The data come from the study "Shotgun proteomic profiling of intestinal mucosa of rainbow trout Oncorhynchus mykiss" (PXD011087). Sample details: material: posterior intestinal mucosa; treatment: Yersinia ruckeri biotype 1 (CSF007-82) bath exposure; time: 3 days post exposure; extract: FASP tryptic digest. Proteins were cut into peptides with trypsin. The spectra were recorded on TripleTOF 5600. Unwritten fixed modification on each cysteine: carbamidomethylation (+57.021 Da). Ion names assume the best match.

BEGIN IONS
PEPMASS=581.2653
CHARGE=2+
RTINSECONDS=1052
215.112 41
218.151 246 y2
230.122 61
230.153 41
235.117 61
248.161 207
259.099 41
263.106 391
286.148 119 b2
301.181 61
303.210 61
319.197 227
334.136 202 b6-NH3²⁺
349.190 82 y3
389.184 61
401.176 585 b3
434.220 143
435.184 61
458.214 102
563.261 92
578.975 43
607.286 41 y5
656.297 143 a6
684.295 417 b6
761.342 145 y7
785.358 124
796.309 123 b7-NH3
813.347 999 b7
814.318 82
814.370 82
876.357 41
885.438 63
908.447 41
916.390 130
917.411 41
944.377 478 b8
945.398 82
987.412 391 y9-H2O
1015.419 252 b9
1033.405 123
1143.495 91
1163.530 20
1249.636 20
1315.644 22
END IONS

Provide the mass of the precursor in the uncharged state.
Applying (m/z − 1.00728) × 2 yields 1160.516 Da.

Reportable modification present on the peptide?
No, there is none to report.

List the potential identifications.
REDGPEEMAK (99%)

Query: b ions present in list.
b2, b3, b6, b7, b8 and b9.

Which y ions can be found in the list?
y2, y3, y5 and y7.

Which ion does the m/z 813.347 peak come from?
The identity of the m/z 813.347 peak is b7: the first 7 residues (REDGPEE), charge 1+.